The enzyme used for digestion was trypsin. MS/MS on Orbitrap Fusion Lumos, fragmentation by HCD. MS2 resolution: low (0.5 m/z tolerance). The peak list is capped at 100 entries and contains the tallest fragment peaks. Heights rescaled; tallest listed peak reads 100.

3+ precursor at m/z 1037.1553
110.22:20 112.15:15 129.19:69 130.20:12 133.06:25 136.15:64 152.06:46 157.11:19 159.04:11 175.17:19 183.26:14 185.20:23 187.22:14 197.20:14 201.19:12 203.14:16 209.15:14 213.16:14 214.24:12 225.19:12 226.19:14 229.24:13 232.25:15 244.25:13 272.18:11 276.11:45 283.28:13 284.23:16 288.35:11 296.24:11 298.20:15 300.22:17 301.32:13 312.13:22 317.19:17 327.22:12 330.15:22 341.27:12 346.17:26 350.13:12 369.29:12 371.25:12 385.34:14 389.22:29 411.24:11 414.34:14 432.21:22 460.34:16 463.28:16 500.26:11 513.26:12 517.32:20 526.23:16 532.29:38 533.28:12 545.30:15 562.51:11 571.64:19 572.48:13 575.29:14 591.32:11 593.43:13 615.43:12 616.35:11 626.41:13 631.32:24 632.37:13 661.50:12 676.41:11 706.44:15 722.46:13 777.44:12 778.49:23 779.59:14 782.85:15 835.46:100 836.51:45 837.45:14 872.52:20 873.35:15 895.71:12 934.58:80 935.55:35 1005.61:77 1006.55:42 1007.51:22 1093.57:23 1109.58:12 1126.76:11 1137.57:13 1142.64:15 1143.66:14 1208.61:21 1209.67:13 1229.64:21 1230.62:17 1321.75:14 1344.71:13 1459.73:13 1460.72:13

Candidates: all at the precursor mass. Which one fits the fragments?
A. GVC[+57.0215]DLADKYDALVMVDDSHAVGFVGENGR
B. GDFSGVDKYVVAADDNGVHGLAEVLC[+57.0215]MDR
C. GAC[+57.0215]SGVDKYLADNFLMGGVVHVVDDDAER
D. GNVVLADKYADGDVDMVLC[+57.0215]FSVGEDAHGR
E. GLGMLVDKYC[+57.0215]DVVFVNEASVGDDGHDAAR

Candidate A.

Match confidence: 99%
Ion assignments:
| m/z | ion |
|---|---|
| 110.22 | imm H |
| 129.19 | a2 |
| 136.15 | imm Y |
| 157.11 | b2 |
| 175.17 | y1 |
| 232.25 | y2 |
| 317.19 | b3 |
| 346.17 | y3 |
| 432.21 | b4 |
| 517.32 | a5 |
| 532.29 | y5 |
| 533.28 | y5 13C |
| 545.30 | b5 |
| 615.43 | y12^2 |
| 631.32 | y6 |
| 632.37 | y6 13C |
| 661.50 | b12^2 |
| 778.49 | y7 |
| 779.59 | y7 13C |
| 835.46 | y8 |
| 836.51 | y8 13C |
| 934.58 | y9 |
| 935.55 | y9 13C |
| 1005.61 | y10 |
| 1006.55 | y10 13C |
| 1109.58 | a10 |
| 1137.57 | b10 |
| 1142.64 | y11 |
| 1208.61 | b11 |
| 1209.67 | b11 13C |
| 1229.64 | y12 |
| 1230.62 | y12 13C |
| 1321.75 | b12 |
| 1344.71 | y13 |
| 1459.73 | y14 |
| 1460.72 | y14 13C |